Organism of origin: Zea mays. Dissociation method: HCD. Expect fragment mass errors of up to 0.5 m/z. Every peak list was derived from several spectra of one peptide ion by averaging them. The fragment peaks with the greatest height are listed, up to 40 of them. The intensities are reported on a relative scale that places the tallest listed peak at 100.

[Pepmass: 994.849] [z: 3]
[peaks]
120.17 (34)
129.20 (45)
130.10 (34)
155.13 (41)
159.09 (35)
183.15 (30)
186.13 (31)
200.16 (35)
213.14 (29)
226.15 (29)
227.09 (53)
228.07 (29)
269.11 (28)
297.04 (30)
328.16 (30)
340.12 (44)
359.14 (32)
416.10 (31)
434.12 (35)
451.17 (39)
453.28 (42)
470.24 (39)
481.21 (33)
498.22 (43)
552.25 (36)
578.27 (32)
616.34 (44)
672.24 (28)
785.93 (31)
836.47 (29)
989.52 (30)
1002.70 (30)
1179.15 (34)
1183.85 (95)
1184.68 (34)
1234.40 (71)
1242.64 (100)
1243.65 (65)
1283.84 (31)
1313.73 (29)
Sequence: GPNM[Oxidation]VTPEILKPDM[Oxidation]IAPGVN[Deamidated]ILASWTGK
Reliability: low
Lower-ranked matches: GPN[Deamidated]M[Oxidation]VTPEILKPDM[Oxidation]IAPGVNILASWTGK [very low]
Assignments (best match):
- 129.20: y1-18
- 155.13: b2
- 159.09: immonium W
- 186.13: y2-18
- 269.11: b3
- 416.10: b4
- 578.27: y5
- 616.34: b6
- 836.47: y16-18^2